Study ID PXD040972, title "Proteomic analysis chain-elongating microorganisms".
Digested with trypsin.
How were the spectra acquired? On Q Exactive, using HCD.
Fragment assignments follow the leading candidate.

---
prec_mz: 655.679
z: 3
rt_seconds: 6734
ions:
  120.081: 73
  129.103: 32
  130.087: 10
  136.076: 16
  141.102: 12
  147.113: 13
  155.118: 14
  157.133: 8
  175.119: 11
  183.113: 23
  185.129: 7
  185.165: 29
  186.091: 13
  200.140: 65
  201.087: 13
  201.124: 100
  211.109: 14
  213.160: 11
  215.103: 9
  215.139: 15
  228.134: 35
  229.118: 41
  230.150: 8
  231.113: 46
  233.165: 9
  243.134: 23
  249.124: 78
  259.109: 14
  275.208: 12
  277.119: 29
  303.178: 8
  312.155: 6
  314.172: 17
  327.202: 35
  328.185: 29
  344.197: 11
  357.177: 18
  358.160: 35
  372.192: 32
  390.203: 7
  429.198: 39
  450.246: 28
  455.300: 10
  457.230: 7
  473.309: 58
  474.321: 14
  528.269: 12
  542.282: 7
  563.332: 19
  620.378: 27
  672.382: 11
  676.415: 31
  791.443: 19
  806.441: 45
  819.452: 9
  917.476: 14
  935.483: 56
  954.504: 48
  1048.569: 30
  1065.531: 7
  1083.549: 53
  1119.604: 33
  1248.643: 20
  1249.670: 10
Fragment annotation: y1 = 147.113; y2 = 275.208; y4 = 473.309; y5 = 620.378; y7 = 806.441; y8 = 935.483; y9 = 1048.569; y10 = 1119.604; y11 = 1248.643; b2 = 277.119; b3 = 390.203; y1-H2O = 129.103; y1-NH3 = 130.087; y4-H2O = 455.300; b2-H2O = 259.109; b3-H2O = 372.192; a2 = 249.124; IEA internal = 314.172; PTK internal = 327.202; LVD internal = 328.185; DIE internal = 358.160; DIEA internal = 429.198; VDIE internal = 457.230; immonium F = 120.081
Rank 1: EFLVDIEAIEGEFPTKK
Match confidence: 0.99
Elemental formula: C91H141N19O29
Theoretical neutral mass: 1964.0143 Da
Matched intensity: 47%
Bond coverage: 11 of 16
Neutral mass: 1964.015 Da
Probable co-eluting peptide: NLEYDLIFAGR (2+), giving y1 = 175.119; b2 = 228.134; y3 = 303.178; b3 = 357.177; y4 = 450.246; y5 = 563.332; y6 = 676.415; y7 = 791.443; y8 = 954.504; y9 = 1083.549